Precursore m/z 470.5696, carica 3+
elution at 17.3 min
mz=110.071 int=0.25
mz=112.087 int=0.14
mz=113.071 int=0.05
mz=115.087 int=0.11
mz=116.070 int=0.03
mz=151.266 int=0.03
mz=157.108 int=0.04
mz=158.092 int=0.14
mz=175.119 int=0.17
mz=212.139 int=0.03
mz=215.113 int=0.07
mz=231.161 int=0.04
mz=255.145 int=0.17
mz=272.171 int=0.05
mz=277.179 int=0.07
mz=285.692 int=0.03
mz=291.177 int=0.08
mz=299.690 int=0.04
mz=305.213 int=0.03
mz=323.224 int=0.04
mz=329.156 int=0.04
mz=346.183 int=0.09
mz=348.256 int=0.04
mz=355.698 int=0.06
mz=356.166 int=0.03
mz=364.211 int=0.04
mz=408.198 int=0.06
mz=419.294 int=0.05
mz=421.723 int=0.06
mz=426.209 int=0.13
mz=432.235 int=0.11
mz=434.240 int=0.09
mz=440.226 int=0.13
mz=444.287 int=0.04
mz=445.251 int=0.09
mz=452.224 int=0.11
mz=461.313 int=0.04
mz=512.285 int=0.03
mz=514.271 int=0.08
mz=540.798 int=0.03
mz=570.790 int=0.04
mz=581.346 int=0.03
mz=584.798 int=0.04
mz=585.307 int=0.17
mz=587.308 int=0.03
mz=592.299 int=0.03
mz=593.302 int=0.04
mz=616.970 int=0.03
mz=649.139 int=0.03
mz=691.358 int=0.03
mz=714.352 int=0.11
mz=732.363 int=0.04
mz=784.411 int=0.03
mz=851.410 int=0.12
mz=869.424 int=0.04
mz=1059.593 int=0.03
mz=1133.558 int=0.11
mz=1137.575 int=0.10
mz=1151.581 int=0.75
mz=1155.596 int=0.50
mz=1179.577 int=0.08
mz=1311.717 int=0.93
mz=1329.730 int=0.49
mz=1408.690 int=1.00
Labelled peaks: 175.119 -> y1 | 346.183 -> y4 | 445.251 -> y5 | 461.313 -> b1 | 231.161 -> b1(2+) | 299.690 -> b2(2+) | 364.211 -> b3(2+) | 157.108 -> y1-H2O | 158.092 -> y1-NH3 | 215.113 -> y2-NH3 | 329.156 -> y4-NH3 | 514.271 -> y6-H3PO4 | 585.307 -> y7-H3PO4 | 714.352 -> y8-H3PO4 | 851.410 -> y9-H3PO4 | 426.209 -> y9-H3PO4(2+) | 581.346 -> b2-NH3 | 291.177 -> b2-NH3(2+) | 355.698 -> b3-NH3(2+) | 434.240 -> b5-H3PO4(2+) | 512.285 -> b7-H3PO4(2+) | 540.798 -> b8-H3PO4(2+) | 110.071 -> immonium H | 112.087 -> immonium R-NH3 | 305.213 -> tag ion
Putative IDs:
  [TMTpro]-RHEAS[Phospho]VGGGR, 99%
Mods: a TMTpro tag on the N-terminus and phosphorylation on S5
Molecular formula: C48[13C]7H94N19[15N]2O20P
Calculated monoisotopic mass: 1408.6897 Da
Mass error: -1.9 ppm
Explained intensity: 28%
Bond coverage: 6 of 9
Protein: Myeloid leukemia factor 2 (Mlf2, A0ABK0LWT5)
Precursor neutral mass: 1408.687 Da
Residues the ladder does not order: A4-S5

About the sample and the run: Origin (species): Rattus norvegicus. Sample details: material: hippocampus; time: aged (70 weeks old at start); extract: phosphopeptide enrichment; tmt mix: ethanol gavage and water gavage rats; fraction: 4. Proteins were cut into peptides with trypsin. The peptides were measured on Q Exactive HF.